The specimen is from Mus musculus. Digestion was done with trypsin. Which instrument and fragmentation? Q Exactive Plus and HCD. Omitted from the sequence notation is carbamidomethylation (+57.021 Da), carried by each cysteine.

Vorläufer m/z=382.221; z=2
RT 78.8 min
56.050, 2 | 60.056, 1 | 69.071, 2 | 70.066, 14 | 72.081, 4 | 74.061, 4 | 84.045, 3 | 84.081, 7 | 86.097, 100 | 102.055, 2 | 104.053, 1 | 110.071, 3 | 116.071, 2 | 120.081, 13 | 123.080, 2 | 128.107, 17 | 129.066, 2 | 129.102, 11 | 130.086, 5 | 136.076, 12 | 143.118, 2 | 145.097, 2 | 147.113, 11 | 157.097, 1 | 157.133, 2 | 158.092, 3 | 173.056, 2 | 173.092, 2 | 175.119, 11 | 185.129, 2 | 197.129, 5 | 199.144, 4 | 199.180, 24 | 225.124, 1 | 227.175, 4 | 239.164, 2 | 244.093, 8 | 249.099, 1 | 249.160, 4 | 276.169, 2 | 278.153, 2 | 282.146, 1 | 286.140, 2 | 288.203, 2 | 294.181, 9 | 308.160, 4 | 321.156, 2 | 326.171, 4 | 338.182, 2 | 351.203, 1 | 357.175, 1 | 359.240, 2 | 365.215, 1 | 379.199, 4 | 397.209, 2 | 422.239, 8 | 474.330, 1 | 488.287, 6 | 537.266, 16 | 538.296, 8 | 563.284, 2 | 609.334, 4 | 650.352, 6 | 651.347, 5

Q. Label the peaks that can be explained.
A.
147.113: y1 +K
294.181: y2 +F
365.215: y3 +A
422.239: y4 +G
537.266: y5 +D
650.352: y6 +L
227.175: b2 +LL
129.102: y1-H2O
130.086: y1-NH3
276.169: y2-H2O
199.180: a2
129.066: GA internal
173.056: DG internal
244.093: DGA internal
286.140: LDG internal
357.175: LDGA internal
84.081: imm K-NH3
86.097: imm L/I
120.081: imm F

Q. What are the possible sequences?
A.
  LLDGAFK (confidence 99%)